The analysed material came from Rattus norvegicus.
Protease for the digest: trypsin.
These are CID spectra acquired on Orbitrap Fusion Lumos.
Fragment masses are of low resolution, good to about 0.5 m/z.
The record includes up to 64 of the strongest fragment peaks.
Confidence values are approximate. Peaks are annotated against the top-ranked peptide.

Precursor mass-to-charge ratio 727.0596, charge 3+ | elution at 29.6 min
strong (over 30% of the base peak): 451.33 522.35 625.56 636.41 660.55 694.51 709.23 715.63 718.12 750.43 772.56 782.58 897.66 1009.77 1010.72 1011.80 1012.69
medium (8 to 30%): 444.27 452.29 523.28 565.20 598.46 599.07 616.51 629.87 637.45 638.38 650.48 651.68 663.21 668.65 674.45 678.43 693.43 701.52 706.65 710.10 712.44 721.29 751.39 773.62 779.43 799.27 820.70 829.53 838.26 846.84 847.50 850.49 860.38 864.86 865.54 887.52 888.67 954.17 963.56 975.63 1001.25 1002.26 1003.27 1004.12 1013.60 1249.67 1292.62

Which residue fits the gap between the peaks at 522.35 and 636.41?
Here the gap is 114.06, a match for asparagine (N) with its residue mass of 114.04.

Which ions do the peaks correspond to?
451.33: y1 | 522.35: y2 | 636.41: y3 | 750.43: y4 | 887.52: y5 | 444.27: y5^2 | 660.55: y6^2 | 718.12: y7^2 | 782.58: y8^2 | 846.84: y9^2 | 565.20: y9^3 | 897.66: y10^2 | 954.17: y11^2 | 860.38: b8 | 1292.62: b9 | 715.63: b10^2 | 772.56: b11^2 | 829.53: b12^2 | 864.86: b13^2 | 721.29: p-H2O^3 | 452.29: y1 iso1 | 523.28: y2 iso1 | 637.45: y3 iso1 | 751.39: y4 iso1

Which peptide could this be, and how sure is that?
#1 TGNLTEEDK[TMTpro]HNNAK[TMTpro] (99%)

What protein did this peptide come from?
Plastin-3 (Pls3, Q63598), residues 574 to 587.